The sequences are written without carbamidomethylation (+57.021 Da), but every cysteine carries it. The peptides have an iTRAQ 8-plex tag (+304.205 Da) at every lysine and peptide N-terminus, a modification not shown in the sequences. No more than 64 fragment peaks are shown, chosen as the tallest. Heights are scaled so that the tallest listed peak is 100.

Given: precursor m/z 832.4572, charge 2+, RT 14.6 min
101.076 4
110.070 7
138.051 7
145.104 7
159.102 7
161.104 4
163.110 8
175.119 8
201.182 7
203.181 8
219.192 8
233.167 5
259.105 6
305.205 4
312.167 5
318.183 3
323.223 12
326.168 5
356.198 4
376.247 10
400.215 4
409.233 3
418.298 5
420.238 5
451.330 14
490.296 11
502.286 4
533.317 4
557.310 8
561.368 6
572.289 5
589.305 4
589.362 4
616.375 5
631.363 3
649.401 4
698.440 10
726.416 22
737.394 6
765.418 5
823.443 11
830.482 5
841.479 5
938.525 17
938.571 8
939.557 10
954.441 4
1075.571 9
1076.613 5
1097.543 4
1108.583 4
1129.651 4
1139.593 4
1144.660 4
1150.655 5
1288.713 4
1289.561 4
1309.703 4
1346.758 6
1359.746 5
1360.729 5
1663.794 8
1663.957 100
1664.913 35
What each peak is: 175.119 is y1+; 841.479 is y7+; 938.525 is y8+; 1075.571 is y9+; 1288.713 is y11+; 376.247 is b1+; 490.296 is b2+; 589.362 is b3+; 726.416 is b4+; 1144.660 is b8-H2O+; 561.368 is a3+; 110.070 is H immonium
Hits:
#1 ANVHPPEIIVDR (99%)
PTMs: only the fixed ones | Monoisotopic mass: 1662.9360 Da | Precursor mass error: -21.7 ppm | Intensity explained: 20% | Bonds covered: 6 of 11 | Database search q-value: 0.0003 | Neutral mass: 1662.900 Da | Stretches of unproven order: P6-D11

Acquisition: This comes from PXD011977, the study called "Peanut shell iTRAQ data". The sample was taken from Arachis hypogaea. Recorded for this sample: run type: fraction series; material: shell; extract: high-pH reversed-phase peptide fraction; itraq channels: mixed treatment conditions. Cleavage enzyme: trypsin. The instrument used was TripleTOF 5600.